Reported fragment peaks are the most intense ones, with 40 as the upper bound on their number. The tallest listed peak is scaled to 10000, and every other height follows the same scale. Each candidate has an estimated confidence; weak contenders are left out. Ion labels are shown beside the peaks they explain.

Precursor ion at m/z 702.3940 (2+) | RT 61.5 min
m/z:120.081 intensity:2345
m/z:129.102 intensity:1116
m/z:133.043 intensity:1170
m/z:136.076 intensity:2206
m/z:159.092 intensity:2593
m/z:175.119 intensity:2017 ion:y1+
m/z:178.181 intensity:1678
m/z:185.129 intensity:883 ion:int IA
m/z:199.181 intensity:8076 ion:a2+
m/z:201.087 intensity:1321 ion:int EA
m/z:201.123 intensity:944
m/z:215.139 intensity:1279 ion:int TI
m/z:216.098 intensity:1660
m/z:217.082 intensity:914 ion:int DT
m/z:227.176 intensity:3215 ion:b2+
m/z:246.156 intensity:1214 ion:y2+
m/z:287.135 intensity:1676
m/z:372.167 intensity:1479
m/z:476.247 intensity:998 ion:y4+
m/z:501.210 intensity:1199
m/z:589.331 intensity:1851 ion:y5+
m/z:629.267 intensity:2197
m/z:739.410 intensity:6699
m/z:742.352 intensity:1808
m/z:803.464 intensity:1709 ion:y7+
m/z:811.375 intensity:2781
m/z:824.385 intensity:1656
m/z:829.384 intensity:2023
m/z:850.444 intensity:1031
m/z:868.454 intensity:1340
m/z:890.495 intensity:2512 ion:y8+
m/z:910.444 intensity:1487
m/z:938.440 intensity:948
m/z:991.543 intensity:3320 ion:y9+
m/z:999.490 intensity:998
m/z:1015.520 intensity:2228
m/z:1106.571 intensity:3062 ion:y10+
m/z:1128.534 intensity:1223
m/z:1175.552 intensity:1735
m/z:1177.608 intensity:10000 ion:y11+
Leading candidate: LIADTSTIITEAR
Match probability: 0.99
Monoisotopic mass: 1402.7668 Da
Intensity explained: 48%
Bond coverage: 9 of 12
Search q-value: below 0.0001

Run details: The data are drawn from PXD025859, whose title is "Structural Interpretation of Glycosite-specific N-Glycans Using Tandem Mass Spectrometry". Conditions of this sample: organism: Mus musculus; material: brain; treatment: untreated; extract: MAX glycopeptide enrichment. Proteins were proteolysed with trypsin. The spectra come from Orbitrap Fusion Lumos, and fragmentation was by HCD.